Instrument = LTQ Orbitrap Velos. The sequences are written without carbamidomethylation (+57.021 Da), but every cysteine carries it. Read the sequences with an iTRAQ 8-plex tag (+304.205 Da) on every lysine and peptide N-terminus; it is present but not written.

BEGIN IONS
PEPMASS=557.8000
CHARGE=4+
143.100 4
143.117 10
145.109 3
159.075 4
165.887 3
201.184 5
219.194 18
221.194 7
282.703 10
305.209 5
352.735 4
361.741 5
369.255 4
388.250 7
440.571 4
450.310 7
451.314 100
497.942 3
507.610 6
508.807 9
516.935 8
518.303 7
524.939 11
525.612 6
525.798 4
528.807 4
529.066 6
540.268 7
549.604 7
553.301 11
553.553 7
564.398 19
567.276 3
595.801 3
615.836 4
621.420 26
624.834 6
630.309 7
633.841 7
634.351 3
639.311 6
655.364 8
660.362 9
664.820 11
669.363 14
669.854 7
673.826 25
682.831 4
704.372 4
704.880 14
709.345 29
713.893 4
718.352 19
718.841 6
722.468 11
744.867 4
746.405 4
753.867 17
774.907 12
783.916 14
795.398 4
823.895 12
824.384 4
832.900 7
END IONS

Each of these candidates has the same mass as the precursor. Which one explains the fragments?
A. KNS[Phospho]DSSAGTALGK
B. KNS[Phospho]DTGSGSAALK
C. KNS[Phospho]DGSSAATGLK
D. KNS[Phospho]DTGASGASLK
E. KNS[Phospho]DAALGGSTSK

C - KNS[Phospho]DGSSAATGLK.

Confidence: highly likely, 95%
Ion assignments: 159.075 [int. SA] | 282.703 [y2++] | 305.209 [tag ion] | 352.735 [y4-H2O++] | 361.741 [y4++] | 369.255 [b1++] | 388.250 [y5-H2O++] | 451.314 [y1] | 518.303 [b4-H3PO4++] | 553.301 [prec-H2O++++] | 553.553 [prec-NH3++++] | 564.398 [y2] | 595.801 [b5++] | 621.420 [y3] | 630.309 [b6-H2O++] | 633.841 [b7-H3PO4++] | 634.351 [b7-H3PO4++ M+1] | 639.311 [b6++] | 669.363 [b8-H3PO4++] | 669.854 [b8-H3PO4++ M+1] | 673.826 [b7-H2O++] | 682.831 [b7++] | 704.880 [b9-H3PO4++] | 709.345 [b8-H2O++] | 718.352 [b8++] | 718.841 [b8++ M+1] | 722.468 [y4] | 744.867 [b9-H2O++] | 753.867 [b9++] | 783.916 [b11-H3PO4++] | 823.895 [b11-H2O++] | 824.384 [b11-NH3++] | 832.900 [b11++]